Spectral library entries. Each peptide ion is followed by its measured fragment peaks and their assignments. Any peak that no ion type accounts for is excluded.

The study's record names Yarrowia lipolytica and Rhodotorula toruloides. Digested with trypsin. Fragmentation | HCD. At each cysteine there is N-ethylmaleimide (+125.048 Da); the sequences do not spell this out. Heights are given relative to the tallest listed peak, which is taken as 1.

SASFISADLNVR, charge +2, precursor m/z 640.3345
120.08 : 0.082 imm F
131.08 : 0.056 a2
159.08 : 0.086 b2
175.12 : 0.028 y1
201.12 : 0.024 IS internal
207.11 : 0.068 SF-CO internal
228.10 : 0.073 b3-H2O
235.11 : 0.069 SF internal
246.11 : 0.092 b3
348.19 : 0.024 SFI internal
365.18 : 0.052 a4
375.17 : 0.204 b4-H2O
388.23 : 0.032 y3
393.18 : 0.099 b4
444.25 : 0.035 y8++
478.27 : 0.055 a5
488.25 : 0.054 b5-H2O
501.31 : 0.078 y4
506.26 : 0.029 b5
552.29 : 0.018 y10-H2O++
616.34 : 0.107 y5
631.33 : 0.036 precursor-H2O++
687.38 : 0.207 y6
756.40 : 0.020 y7-H2O
774.41 : 1.000 y7
887.49 : 0.412 y8
1034.56 : 0.129 y9
1121.59 : 0.100 y10
Conf.: 0.99

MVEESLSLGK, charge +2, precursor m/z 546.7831
129.10 : 0.033 y1-H2O
147.11 : 0.033 y1
173.13 : 0.033 SL-CO internal
201.12 : 0.054 SL internal
203.12 : 0.777 a2
204.13 : 0.067 y2
229.12 : 0.041 VE internal
231.12 : 0.296 b2
258.14 : 0.034 SLG internal
317.22 : 0.043 y3
360.16 : 0.045 b3
371.23 : 0.099 LSLG internal
404.25 : 0.092 y4
538.27 : 0.037 precursor-NH3++
604.37 : 0.147 y6
733.41 : 0.207 y7
844.44 : 0.101 y8-H2O
862.45 : 1.000 y8
961.52 : 0.233 y9
Conf.: 0.99